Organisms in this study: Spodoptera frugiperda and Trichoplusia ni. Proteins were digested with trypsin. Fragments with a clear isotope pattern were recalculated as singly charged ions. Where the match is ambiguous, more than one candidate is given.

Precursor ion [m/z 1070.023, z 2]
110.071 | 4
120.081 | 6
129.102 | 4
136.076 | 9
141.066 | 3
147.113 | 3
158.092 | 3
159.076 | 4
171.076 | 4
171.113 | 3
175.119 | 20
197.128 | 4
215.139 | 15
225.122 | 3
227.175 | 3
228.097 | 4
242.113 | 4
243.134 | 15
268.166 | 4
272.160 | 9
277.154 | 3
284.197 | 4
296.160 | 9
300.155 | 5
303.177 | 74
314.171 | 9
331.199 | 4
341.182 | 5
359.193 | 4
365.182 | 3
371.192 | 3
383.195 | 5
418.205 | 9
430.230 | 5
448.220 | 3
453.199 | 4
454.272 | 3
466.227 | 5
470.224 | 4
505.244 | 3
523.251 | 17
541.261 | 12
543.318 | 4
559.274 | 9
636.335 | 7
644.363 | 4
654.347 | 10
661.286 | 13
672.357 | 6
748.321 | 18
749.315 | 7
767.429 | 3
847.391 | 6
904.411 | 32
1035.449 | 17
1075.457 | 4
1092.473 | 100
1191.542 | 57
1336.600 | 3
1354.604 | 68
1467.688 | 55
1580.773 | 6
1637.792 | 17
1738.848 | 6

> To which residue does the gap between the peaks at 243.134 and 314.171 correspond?
The peaks are 71.037 apart, matching alanine (A) with residue mass 71.037.

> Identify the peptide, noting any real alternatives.
  ELASTGILYVGMGVSGGEDGAR - confident, 99%

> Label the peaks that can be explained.
  136.08 immonium Y
  141.07 int(AS-H2O)
  158.09 y1-NH3+
  159.08 int(AS)
  171.11 int(GI)
  175.12 y1+
  215.14 a2+
  225.12 b2-H2O+
  227.18 int(IL)
  243.13 b2+
  272.16 int(LAS)
  277.15 int(LY)
  284.20 int(GIL)
  296.16 b3-H2O+
  303.18 y3+
  314.17 b3+
  359.19 int(STGI)
  383.20 b4-H2O+
  418.21 y4+
  541.26 b6-H2O+
  559.27 b6+
  644.36 a7+
  654.35 b7-H2O+
  661.29 y7+
  672.36 b7+
  748.32 y8+
  749.32 y8+ iso1
  767.43 b8-H2O+
  847.39 y9+
  904.41 y10+
  1035.45 y11+
  1075.46 y12-NH3+
  1092.47 y12+
  1191.54 y13+
  1336.60 y14-H2O+
  1354.60 y14+
  1467.69 y15+
  1580.77 y16+
  1637.79 y17+
  1738.85 y18+

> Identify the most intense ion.
The peak at m/z 1092.473 is y12+: the last 12 residues (GMGVSGGEDGAR), charge 1+.

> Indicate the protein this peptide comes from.
6-phosphogluconate dehydrogenase, decarboxylating (LOC118264560, A0A9R0CXX4, Spodoptera frugiperda), residues 117 to 138 (shared; other genes: 1).

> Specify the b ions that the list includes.
b2, b3, b6 and b7.